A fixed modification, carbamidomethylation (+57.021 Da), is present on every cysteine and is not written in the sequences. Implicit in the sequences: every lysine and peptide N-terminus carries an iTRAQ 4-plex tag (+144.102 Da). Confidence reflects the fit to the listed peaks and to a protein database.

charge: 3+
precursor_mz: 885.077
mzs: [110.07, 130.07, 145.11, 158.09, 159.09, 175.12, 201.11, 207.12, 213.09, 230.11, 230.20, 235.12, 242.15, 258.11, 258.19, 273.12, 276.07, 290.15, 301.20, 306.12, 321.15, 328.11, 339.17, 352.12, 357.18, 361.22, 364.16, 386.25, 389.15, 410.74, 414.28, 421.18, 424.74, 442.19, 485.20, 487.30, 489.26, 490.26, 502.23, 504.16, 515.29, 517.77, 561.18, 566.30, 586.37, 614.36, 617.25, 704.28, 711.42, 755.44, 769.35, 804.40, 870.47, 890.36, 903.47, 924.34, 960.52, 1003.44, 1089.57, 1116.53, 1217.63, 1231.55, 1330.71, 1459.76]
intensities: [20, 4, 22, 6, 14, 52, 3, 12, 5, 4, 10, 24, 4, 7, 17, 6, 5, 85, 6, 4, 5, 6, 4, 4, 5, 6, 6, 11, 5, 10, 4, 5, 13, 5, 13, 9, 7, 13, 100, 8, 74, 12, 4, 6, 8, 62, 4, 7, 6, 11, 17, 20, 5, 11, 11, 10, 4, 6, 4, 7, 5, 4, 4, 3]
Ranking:
  LQEVPHEGPMCDLLWSDPDDR, 99%
Mods: only the fixed ones
Formula: C111[13C]3H173N30[15N]O38S2
Monoisotopic mass: 2652.2070 Da
Matched intensity: 83%
Bond coverage: 18 of 20
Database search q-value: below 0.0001
Neutral mass: 2652.209 Da
Residues whose order the peaks leave open: M10-C11, P18-D19
What each peak is: [(110.07, "imm H"), (145.11, "tag ion"), (158.09, "y1-NH3"), (159.09, "imm W"), (175.12, "y1"), (207.12, "internal-PH-CO"), (213.09, "internal-DP"), (230.11, "internal-QE-CO"), (230.20, "a1"), (235.12, "internal-PH"), (258.11, "internal-QE"), (258.19, "b1"), (273.12, "y2-NH3"), (276.07, "internal-CD"), (290.15, "y2"), (328.11, "internal-DPD"), (339.17, "internal-QEV-H2O"), (357.18, "internal-QEV"), (364.16, "internal-PHE"), (386.25, "b2"), (389.15, "internal-CDL"), (421.18, "internal-PHEG"), (424.74, "b6++"), (485.20, "y4-NH3"), (487.30, "a3"), (489.26, "b7++"), (502.23, "y4"), (504.16, "internal-PMCD"), (515.29, "b3"), (517.77, "b8++"), (566.30, "b9++"), (586.37, "a4"), (614.36, "b4"), (617.25, "y5"), (704.28, "y6"), (711.42, "b5"), (769.35, "b12++"), (890.36, "y7"), (1003.44, "y8"), (1116.53, "y9"), (1231.55, "y10")]

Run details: Biological source: Mus musculus. Conditions of this sample: material: sperm; itraq mix: Cmtm4 knockout and wild type. Enzyme: trypsin. Instrument: Q Exactive.